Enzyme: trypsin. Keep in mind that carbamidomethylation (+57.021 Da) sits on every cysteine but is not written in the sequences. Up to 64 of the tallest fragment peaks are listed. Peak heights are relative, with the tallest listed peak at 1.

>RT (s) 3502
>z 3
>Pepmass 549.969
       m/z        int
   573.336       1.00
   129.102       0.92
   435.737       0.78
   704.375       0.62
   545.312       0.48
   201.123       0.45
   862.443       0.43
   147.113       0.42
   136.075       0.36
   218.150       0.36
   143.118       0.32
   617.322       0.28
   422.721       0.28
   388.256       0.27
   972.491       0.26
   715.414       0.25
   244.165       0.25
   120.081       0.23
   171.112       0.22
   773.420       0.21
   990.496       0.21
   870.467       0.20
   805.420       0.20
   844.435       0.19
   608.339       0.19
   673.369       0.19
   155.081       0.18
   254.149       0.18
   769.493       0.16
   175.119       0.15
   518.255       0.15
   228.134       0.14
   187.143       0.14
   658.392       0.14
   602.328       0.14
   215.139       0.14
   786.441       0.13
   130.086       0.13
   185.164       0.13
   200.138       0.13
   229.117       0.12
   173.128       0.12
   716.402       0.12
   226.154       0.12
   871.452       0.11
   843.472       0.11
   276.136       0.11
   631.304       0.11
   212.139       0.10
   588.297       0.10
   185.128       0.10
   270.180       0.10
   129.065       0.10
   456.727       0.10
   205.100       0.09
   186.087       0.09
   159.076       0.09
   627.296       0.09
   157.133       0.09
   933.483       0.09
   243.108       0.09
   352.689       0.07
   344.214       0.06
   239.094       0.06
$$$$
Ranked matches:
1. M[Oxidation]KVGIIGAGTMGQGIAK	0.99
PTMs: oxidation on M1
Bonds covered: 11 of 16
Explained peaks:
147.113	y1
218.150	y2
388.256	y4
573.336	y6
704.375	y7
352.689	y7(2+)
805.420	y8
862.443	y9
933.483	y10
990.496	y11
276.136	b2
545.312	b5
658.392	b6
715.414	b7
786.441	b8
843.472	b9
129.102	y1-H2O
130.086	y1-NH3
200.138	y2-H2O
201.123	y2-NH3
844.435	y9-H2O
422.721	y9-H2O(2+)
972.491	y11-H2O
212.139	b2-CH4SO
129.065	internal-GA
143.118	internal-GI-CO
157.133	internal-IA-CO
159.076	internal-GT
171.112	internal-GI
185.128	internal-IA
186.087	internal-GQ
243.108	internal-GQG
270.180	internal-VGI